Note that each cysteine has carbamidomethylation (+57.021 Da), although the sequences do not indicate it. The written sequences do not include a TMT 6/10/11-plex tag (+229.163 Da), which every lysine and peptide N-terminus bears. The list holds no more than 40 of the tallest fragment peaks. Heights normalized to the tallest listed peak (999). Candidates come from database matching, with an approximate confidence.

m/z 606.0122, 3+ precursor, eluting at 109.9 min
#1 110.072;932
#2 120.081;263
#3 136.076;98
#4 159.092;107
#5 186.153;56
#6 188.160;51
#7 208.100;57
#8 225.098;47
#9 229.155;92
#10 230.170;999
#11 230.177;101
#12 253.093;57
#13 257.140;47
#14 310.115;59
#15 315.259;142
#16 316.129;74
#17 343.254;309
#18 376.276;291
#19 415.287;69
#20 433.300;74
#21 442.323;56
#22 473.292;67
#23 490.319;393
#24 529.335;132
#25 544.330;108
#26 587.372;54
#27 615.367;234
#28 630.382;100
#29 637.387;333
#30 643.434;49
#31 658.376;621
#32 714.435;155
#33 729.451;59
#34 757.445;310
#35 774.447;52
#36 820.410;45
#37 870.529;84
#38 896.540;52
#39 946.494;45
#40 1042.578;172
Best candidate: IWEVIGDHFNK
Posterior probability: 99%
Chemical formula: C80[13C]8H132N18[15N]2O21 | Calculated mass: 1815.0085 Da | Precursor mass error: +3.4 ppm | Share of listed intensity explained: 80% | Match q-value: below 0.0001 | Protein match: Brefeldin A-inhibited guanine nucleotide-exchange protein 1 (ARFGEF1, Q9Y6D6) | Residues: 1187-1197 | Species: Homo sapiens | Order taken from the database: G6-D7
Annotated peaks: [(230.170, "intact tag"), (110.072, "H immonium"), (658.376, "b3"), (490.319, "y2"), (637.387, "y3"), (757.445, "b4"), (343.254, "b1"), (376.276, "y1"), (120.081, "F immonium"), (1042.578, "b7"), (315.259, "a1"), (529.335, "b2"), (159.092, "W immonium"), (630.382, "a3"), (870.529, "b5"), (316.129, "int(WE)"), (473.292, "y2-NH3"), (310.115, "int(GDH)"), (729.451, "a4"), (253.093, "int(DH)"), (774.447, "y4"), (225.098, "int(DH-CO)"), (946.494, "y6")]

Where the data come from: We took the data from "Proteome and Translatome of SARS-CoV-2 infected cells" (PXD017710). Biological source: Homo sapiens. The sample: run type: fraction series; material: cells; fraction: 7. Digestion of the proteins employed trypsin. Instrument used: Q Exactive HF. Fragmentation used: HCD.